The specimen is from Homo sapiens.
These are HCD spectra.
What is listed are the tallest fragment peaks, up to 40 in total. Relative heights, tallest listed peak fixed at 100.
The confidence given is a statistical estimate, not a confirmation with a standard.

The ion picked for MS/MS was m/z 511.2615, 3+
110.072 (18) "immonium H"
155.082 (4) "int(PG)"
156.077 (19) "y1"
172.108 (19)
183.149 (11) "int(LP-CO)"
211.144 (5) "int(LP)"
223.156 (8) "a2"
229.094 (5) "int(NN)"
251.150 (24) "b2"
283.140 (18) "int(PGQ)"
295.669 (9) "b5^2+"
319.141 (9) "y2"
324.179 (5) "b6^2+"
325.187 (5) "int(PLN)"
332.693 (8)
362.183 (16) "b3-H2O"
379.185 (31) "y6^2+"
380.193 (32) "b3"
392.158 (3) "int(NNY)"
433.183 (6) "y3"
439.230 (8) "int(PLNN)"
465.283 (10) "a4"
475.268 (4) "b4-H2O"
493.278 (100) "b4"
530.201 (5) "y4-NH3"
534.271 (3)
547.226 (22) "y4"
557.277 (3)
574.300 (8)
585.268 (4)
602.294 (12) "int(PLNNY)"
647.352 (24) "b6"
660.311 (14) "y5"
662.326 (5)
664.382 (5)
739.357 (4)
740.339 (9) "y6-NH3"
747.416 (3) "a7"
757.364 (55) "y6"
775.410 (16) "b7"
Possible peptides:
* HLELPGQPLNNYH | almost certain, 99%
Formula: C69H102N20O20 | Theoretical neutral mass: 1530.7579 Da | Precursor mass error: +3.1 ppm | Intensity explained: 90% | Observed mass: 1530.763 Da